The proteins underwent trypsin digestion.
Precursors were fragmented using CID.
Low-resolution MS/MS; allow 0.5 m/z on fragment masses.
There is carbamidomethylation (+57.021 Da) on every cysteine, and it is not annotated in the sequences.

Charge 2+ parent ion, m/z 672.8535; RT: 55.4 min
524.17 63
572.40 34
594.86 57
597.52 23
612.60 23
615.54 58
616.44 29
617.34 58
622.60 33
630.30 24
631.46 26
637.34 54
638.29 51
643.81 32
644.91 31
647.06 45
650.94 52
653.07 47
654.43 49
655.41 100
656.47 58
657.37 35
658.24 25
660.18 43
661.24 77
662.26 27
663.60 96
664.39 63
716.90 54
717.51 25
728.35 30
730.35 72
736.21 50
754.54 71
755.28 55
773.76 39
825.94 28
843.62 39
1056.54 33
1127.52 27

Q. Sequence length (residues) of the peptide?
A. 13 residues in total.

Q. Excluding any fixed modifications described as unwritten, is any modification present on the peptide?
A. Nope.

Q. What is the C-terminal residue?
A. K, lysine.

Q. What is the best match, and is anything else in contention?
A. GVTDELIQEAAAK
Probability: 99%

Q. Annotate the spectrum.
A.
y11++	594.86
b6-H2O	597.52
b6	615.54
b6 M+1	616.44
y6	617.34
b7	728.35
y7	730.35
y8	843.62
b10	1056.54
b11	1127.52

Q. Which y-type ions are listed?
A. y6, y7, y8 and y11.

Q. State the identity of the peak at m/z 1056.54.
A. m/z 1056.54 = b10; the first 10 residues (GVTDELIQEA), charge 1+.

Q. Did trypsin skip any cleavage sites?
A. No.